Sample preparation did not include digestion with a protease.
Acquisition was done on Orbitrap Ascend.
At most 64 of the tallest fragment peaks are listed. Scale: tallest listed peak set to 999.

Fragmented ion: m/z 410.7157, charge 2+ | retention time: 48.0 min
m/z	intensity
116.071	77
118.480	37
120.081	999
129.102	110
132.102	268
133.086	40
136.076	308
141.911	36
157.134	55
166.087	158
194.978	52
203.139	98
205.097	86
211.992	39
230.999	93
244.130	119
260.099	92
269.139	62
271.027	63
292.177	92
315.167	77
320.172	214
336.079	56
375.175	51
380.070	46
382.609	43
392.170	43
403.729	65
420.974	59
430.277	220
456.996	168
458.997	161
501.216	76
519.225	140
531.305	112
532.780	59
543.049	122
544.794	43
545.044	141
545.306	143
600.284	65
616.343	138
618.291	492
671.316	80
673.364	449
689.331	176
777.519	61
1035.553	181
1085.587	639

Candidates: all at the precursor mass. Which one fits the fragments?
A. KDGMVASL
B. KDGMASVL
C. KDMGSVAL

(C)
The matched b and y ions number 3 for A, 3 for B and 7 for C.

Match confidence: confident
Peaks accounted for: 132.102 (y1); 203.139 (y2); 244.130 (b2); 315.167 (int GSVA); 375.175 (b3); 501.216 (b5-H2O); 519.225 (b5); 600.284 (b6-H2O); 618.291 (b6); 671.316 (b7-H2O); 689.331 (b7)